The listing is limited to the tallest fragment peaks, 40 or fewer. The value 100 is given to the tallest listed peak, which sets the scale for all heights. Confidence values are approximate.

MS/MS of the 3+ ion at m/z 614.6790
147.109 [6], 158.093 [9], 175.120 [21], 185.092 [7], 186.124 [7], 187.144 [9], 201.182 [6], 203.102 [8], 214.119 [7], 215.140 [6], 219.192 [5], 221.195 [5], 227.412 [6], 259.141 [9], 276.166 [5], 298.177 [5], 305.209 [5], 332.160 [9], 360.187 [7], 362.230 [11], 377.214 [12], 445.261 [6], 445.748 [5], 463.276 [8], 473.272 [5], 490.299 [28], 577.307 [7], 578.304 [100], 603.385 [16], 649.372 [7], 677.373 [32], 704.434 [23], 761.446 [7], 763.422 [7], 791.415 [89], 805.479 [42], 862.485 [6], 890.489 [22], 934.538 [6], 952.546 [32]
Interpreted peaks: 158.093: y1-NH3; 175.120: y1; 185.092: TT-H2O internal; 186.124: VN-CO internal; 187.144: TI-CO internal; 203.102: TT internal; 214.119: VN internal; 215.140: TI internal; 259.141: y2-NH3; 276.166: y2; 360.187: y3-NH3; 362.230: b1; 377.214: y3; 463.276: b2; 473.272: y4-NH3; 490.299: y4; 578.304: b3; 603.385: y5; 677.373: b4; 704.434: y6; 763.422: a5; 791.415: b5; 805.479: y7; 890.489: b6; 934.538: y8-H2O; 952.546: y8
Best hit: (itraq8)-GTDVNVFTTILTTR [99%]
Monoisotopic mass: 1841.0201 Da; Backbone bonds with an ion: 13 of 13; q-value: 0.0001; Order not shown by the fragments: none

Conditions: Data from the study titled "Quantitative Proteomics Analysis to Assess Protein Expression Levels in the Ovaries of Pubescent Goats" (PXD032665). The sample originates from Capra hircus. Sample details: strain: Anhui white goat; material: ovary; itraq mix: prepubertal and pubertal ovaries. Peptides were generated by digestion with trypsin. Recorded on Q Exactive HF.